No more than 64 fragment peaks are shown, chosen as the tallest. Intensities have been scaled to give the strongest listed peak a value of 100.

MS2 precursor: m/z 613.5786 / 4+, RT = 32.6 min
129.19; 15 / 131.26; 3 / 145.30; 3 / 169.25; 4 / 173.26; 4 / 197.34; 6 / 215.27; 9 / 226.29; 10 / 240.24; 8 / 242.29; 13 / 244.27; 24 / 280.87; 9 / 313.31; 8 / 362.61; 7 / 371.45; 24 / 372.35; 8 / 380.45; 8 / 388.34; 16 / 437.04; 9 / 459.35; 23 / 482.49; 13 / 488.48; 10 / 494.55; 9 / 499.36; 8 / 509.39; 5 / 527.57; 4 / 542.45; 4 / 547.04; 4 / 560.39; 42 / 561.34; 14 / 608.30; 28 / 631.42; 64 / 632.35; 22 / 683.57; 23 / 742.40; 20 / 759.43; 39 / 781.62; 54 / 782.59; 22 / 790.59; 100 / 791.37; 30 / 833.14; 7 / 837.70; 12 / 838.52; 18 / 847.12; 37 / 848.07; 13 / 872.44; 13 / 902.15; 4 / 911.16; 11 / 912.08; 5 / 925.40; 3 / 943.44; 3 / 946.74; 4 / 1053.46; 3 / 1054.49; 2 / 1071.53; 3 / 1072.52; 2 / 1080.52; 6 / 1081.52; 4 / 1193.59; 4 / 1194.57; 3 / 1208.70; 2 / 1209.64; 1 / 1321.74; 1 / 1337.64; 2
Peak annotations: b14²⁺ (790.59); y7 (631.42); b14-H2O²⁺ (781.62); y6 (560.39); y8 (759.43); b15²⁺ (847.12); y2 (244.27); y5 (459.35); b12-H2O²⁺ (683.57); y7 13C (632.35); y8-NH3 (742.40); y4 (388.34); y1-H2O (129.19); y6 13C (561.34); y9 (872.44); b16²⁺ (911.16); y2-H2O (226.29); b13³⁺ (494.55); y9²⁺ (437.04); a2 (215.27); y6²⁺ (280.87); y3-H2O (313.31); y8²⁺ (380.45); y6-H2O (542.45); b17²⁺ (946.74); b16-H2O²⁺ (902.15); b8 (943.44); b9 (1071.53); b9 13C (1072.52)
Candidates, best first:
#1 ELEKPMQSKPQSPVIQATAGSPK	very high, 99%
Modified residues: none
Chemical formula: C106H179N29O35S
Monoisotopic mass: 2450.2839 Da
Error: +0.6 ppm
Cleavages seen: 10 of 22
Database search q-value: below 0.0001
Source protein: Brefeldin A-inhibited guanine nucleotide-exchange protein 2 (Arfgef2, A2A5R2)
Position in protein: 207-229
Species: Mus musculus

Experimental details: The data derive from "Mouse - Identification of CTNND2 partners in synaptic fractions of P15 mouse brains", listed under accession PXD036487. The sample material stems from Mus musculus. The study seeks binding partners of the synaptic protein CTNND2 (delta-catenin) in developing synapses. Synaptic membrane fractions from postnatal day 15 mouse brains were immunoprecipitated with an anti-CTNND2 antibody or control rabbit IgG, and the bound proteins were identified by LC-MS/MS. Conditions of this sample: strain: Swiss; material: brain synaptic membrane fraction; time: postnatal day 15. Cleavage enzyme: trypsin. These are HCD spectra acquired on Orbitrap Fusion. Low-resolution MS/MS; allow 0.5 m/z on fragment masses.